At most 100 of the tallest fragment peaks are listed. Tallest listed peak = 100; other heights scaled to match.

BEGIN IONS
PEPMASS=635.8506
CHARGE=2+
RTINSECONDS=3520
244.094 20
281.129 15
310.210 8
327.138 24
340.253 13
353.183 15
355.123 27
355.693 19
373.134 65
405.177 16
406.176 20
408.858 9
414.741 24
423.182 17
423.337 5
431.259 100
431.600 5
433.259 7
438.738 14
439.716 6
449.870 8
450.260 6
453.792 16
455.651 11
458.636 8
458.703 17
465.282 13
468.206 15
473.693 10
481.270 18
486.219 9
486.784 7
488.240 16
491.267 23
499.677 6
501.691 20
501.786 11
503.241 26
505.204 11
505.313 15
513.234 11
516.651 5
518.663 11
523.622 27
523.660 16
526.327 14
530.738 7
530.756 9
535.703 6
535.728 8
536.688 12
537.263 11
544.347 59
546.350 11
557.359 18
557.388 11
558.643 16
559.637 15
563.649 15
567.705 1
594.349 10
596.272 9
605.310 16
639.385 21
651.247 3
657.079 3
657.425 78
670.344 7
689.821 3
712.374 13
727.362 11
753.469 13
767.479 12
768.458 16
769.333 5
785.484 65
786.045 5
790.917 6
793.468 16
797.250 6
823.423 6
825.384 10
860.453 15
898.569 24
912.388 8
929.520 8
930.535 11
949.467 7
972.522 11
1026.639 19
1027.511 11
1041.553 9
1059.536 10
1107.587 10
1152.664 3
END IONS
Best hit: EDQIQLIGNLK - 0.99
Modifications: none | Elemental formula: C55H95N15O19 | Intensity explained: 34% | Bond coverage: 6 of 10 | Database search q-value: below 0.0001 | From protein: Talin 2 (TLN2, F1MQI1) | Protein positions: 1309-1319 | Taxon: Bos taurus | Measured neutral mass: 1269.687 Da | Residues whose order the peaks leave open: E1-D2, G8-K11
Ions assigned: 355.123: b(3)-H2O | 373.134: b(3) | 431.259: y(4) | 468.206: b(4)-H2O | 486.219: b(4) | 544.347: y(5) | 596.272: b(5)-H2O | 657.425: y(6) | 727.362: b(6) | 768.458: y(7)-NH3 | 785.484: y(7) | 823.423: b(7)-NH3 | 898.569: y(8) | 1026.639: y(9)

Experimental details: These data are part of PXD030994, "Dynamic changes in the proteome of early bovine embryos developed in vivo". In terms of species, the sample is from Bos taurus. The study follows proteome changes across preimplantation development of bovine embryos produced in vivo in superovulated, inseminated donor cows. Pools of embryos at successive stages (8-12 cell, morula, compact morula, blastocyst in these runs) were compared by label-free spectral counting, with pairwise comparisons between consecutive stages. Peptides were generated by digestion with trypsin. Run on timsTOF Pro.